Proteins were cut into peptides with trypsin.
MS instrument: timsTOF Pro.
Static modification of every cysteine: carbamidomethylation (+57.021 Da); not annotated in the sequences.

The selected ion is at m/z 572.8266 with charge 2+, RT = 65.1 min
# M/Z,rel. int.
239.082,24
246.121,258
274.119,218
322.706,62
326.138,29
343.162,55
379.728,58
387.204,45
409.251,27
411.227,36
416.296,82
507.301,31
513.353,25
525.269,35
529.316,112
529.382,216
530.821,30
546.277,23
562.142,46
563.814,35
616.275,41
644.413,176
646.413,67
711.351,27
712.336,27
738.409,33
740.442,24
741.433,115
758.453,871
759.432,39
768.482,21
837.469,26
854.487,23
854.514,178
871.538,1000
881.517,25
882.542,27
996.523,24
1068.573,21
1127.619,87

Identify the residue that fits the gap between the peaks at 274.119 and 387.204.
Peak-to-peak difference 113.085; matches leucine or isoleucine (L/I), residue mass 113.084.

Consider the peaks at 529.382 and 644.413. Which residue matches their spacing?
Difference 115.031, in line with aspartate (D) (residue mass 115.027).

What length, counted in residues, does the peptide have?
9 residues in total.

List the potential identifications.
* SWLNDLKLR, almost certain

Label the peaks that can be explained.
246.121	a2
274.119	b2
322.706	y5^2
343.162	LND internal
379.728	y6^2
387.204	b3
416.296	y3
529.316	y8^2
529.382	y4
563.814	precursor-18^2
616.275	b5
644.413	y5
711.351	b6-18
712.336	b6-17
740.442	y6-18
741.433	y6-17
758.453	y6
854.514	y7-17
871.538	y7

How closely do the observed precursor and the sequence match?
m/z calculated: 572.8273. Resulting error: -1.2 ppm.